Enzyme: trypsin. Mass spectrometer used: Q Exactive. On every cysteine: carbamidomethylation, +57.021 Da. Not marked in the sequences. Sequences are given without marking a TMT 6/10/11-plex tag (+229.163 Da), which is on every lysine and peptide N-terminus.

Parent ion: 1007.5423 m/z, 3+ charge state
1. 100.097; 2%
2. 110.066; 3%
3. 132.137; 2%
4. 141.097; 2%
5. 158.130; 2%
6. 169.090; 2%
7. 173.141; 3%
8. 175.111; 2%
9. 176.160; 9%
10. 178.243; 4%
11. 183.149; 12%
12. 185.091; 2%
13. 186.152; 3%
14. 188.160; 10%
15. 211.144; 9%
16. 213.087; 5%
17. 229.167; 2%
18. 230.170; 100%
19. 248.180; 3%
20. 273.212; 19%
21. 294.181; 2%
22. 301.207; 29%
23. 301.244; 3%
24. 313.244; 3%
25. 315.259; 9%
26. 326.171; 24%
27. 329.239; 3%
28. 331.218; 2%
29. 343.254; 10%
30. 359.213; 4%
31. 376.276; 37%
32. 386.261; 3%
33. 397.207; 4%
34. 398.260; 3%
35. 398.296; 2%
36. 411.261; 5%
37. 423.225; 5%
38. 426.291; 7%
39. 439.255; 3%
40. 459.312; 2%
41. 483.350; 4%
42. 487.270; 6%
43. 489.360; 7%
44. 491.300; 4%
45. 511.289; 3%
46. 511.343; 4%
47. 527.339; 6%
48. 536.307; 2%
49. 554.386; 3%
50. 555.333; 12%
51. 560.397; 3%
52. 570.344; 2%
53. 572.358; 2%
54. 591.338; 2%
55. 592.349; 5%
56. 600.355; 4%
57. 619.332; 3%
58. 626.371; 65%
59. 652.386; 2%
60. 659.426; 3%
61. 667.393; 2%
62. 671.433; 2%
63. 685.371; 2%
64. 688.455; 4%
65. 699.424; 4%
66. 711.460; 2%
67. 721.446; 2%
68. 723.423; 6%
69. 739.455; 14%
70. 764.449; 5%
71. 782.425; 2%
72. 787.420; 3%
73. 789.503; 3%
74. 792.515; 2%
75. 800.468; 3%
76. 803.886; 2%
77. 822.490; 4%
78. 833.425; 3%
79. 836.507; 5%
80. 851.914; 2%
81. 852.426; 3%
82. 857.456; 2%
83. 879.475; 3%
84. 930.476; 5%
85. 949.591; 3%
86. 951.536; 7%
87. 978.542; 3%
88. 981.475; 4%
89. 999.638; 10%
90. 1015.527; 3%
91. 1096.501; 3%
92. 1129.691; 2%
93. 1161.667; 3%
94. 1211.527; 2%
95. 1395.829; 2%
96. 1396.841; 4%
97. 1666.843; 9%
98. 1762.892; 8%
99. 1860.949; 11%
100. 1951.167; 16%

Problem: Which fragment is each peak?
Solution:
m/z 376.276: y1
m/z 491.300: y2
m/z 592.349: y3
m/z 852.426: y5
m/z 981.475: y6
m/z 1096.501: y7
m/z 1211.527: y8
m/z 833.425: y10²⁺
m/z 1762.892: y11
m/z 930.476: y12²⁺
m/z 301.207: b1
m/z 398.260: b2
m/z 511.343: b3
m/z 626.371: b4
m/z 739.455: b5
m/z 836.507: b6
m/z 949.591: b7
m/z 1161.667: b9
m/z 721.446: b5-H2O
m/z 273.212: a1
m/z 483.350: a3
m/z 711.460: a5
m/z 326.171: internal PLD
m/z 423.225: internal PIPD
m/z 439.255: internal PLDI
m/z 536.307: internal PLDIP
m/z 570.344: internal PKD
m/z 667.393: internal PPKD
m/z 685.371: internal PKDD
m/z 764.449: internal PPPKD
m/z 782.425: internal PPKDD
m/z 879.475: internal PPPKDD
m/z 230.170: intact tag

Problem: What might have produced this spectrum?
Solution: APLDIPIPDPPPKDDEMETDK
Confidence in the match: 99%

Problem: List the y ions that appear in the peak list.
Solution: y1, y2, y3, y5, y6, y7, y8, y10, y11 and y12.

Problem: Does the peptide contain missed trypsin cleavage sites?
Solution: missed=1; after K13.

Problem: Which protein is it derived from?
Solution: Proteasome activator complex subunit 2 (PSME2, Q9UL46), residues 62 to 82.

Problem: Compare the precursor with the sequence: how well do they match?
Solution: From the calculated m/z, 1007.5417, an error of +0.6 ppm follows.